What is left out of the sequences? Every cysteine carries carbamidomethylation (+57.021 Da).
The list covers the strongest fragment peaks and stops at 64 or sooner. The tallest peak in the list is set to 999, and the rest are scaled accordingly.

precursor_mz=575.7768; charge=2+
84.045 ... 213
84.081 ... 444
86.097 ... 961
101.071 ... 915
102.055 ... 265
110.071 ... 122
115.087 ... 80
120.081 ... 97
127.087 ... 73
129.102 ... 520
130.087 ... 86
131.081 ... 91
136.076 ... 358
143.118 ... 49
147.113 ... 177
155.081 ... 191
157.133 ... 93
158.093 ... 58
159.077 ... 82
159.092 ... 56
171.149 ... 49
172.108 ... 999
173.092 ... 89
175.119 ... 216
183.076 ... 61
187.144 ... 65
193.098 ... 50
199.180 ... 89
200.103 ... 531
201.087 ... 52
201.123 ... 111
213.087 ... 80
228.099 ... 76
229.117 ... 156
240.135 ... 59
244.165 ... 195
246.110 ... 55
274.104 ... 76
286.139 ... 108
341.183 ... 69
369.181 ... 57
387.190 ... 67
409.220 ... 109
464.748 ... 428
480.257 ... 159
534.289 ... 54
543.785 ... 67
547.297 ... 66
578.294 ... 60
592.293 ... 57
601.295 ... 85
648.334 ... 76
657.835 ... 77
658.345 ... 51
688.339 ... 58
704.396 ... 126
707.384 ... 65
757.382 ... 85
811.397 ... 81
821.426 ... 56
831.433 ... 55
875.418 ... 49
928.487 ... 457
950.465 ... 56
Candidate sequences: {"EAENNLAAYR": 0.85}
Molecular formula: C48H75N15O18
Intensity explained: 26%
Cleavages seen: 6 of 9
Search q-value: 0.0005
Neutral mass: 1149.539 Da
Specificity: one end was not made by the enzyme
Ion assignments:
175.119  y1
409.220  y3
480.257  y4
707.384  y6
821.426  y7
950.465  y8
201.087  b2
158.093  y1-17
183.076  b2-18
102.055  a1
173.092  a2
84.045  Imm-E-18
86.097  Imm-L/I
136.076  Imm-Y

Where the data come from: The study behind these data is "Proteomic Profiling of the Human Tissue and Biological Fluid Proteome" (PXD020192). Sampled organism(s): Homo sapiens. Experimental condition: material: frontal cortex; clinical group: normal. Digested with trypsin. Mass spectrometer: Q Exactive HF. Fragmentation method: HCD.